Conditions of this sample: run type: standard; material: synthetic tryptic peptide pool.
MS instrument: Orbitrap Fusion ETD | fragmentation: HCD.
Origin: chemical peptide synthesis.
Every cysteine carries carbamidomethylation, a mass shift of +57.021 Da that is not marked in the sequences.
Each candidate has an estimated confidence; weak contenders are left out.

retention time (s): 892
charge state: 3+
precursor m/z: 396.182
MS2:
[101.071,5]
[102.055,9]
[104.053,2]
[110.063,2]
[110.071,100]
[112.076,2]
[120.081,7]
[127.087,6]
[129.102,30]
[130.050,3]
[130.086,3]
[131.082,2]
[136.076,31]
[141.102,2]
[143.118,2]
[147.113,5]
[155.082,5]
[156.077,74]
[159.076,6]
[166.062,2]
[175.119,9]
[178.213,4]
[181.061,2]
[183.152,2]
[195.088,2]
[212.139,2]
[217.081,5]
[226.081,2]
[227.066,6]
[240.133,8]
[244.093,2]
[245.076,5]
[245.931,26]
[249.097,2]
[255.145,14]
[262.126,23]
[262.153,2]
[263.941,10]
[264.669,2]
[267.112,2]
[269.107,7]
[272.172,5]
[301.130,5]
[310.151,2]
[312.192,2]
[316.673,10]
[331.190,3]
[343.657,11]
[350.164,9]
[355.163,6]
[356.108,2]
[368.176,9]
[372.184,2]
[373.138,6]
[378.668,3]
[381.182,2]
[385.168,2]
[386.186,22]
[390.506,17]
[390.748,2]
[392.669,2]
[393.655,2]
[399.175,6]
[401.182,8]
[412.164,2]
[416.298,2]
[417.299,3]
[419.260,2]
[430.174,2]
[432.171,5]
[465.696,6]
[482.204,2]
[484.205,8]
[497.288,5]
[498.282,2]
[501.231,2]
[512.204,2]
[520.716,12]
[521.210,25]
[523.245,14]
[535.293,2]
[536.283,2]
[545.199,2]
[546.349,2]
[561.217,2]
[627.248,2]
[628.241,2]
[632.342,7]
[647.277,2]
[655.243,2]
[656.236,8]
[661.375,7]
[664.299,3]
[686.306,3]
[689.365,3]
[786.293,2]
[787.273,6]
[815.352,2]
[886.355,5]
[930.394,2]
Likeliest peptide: KQDEYHMVH (confidence 99%)
Mods: none; Elemental formula: C51H75N15O16S; Theoretical neutral mass: 1185.5237 Da; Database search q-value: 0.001; Cleavage: one end was not made by the enzyme; Order not shown by the fragments: K1-Q2
Explained peaks: {"y1": 156.077, "y2": 255.145, "y3": 386.186, "y4": 523.245, "y4^2": 262.126, "y5": 686.306, "y5^2": 343.657, "y6": 815.352, "y7": 930.394, "y7^2": 465.696, "b3": 372.184, "b4": 501.231, "b5": 664.299, "b6^2": 401.182, "y3-18": 368.176, "y6-18^2": 399.175, "y8-18^2": 520.716, "y8-17^2": 521.210, "b2-17": 240.133, "b2-18^2": 120.081, "b3-17": 355.163, "b4-17": 484.205, "b5-17": 647.277, "b6-17^2": 392.669, "parent-17^3": 390.506, "int(DE-28)": 217.081, "int(DE-18)": 227.066, "int(QD)": 244.093, "int(DE)": 245.076, "int(HM)": 269.107, "int(YH)": 301.130, "int(QDE)": 373.138, "int(EYH-18)": 412.164, "int(EYH)": 430.174, "int(YHM)": 432.171, "int(DEYH)": 545.199, "int(EYHM)": 561.217, "Imm-Q": 101.071, "Imm-E": 102.055, "Imm-M": 104.053, "Imm-H": 110.071, "Imm-Y": 136.076}